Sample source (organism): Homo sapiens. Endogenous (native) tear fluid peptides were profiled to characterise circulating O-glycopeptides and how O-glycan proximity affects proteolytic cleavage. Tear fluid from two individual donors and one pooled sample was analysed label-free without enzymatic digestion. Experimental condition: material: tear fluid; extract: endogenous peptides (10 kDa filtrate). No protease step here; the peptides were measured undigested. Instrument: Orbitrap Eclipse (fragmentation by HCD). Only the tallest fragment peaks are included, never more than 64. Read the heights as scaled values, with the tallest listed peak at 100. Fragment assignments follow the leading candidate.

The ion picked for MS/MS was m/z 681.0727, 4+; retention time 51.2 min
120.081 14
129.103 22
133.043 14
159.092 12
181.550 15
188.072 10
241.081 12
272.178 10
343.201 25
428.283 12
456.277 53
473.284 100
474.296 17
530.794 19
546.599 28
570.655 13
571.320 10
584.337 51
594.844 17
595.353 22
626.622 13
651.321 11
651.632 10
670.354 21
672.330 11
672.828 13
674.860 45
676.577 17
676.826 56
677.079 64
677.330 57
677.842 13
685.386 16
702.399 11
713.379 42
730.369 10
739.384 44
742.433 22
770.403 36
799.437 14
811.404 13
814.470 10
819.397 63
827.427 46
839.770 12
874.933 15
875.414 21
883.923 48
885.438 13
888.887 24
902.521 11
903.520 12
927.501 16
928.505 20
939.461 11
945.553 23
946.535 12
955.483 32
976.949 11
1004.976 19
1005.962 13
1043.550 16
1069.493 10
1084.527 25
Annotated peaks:
y2 +PR: 272.178
y7: 945.553
y7++: 473.284
y8++ +D: 530.794
y9++ +K: 594.844
y10++ +C[Carbamidomethyl]: 674.860
y11++ +E: 739.384
y12++ +C[Carbamidomethyl]: 819.397
y12+++: 546.599
y13++ +E: 883.923
y16++ +GGQ: 1004.976
y17++ +E: 1069.493
b3 +RWL: 456.277
b4 +Q: 584.337
b5 +E: 713.379
b6 +G: 770.403
b7 +G: 827.427
b8 +Q: 955.483
b9 +E: 1084.527
b14++: 888.887
y8-NH3: 1043.550
y11-H2O++: 730.369
y13-NH3++: 875.414
a3: 428.283
a5: 685.386
precursor-H2O++++: 676.577
precursor-NH3++++: 676.826
imm. F: 120.081
imm. C(cam): 133.043
imm. W: 159.092
precursor-NH3++++ 13C: 677.079
precursor-NH3++++ 13C2: 677.330
Peptide call: RWLQEGGQEC[Carbamidomethyl]EC[Carbamidomethyl]KDWFLRAPR [very strong, 99%]
PTMs: carbamidomethylation on C10 and carbamidomethylation on C12; Molecular formula: C118H177N37O34S2; Calculated monoisotopic mass: 2720.2700 Da; Mass error: -3.1 ppm; Matched intensity: 70%; Bond coverage: 13 of 20; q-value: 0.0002; Precursor neutral mass: 2720.262 Da; Stretches of unproven order: R1-L3, W15-A19, P20-R21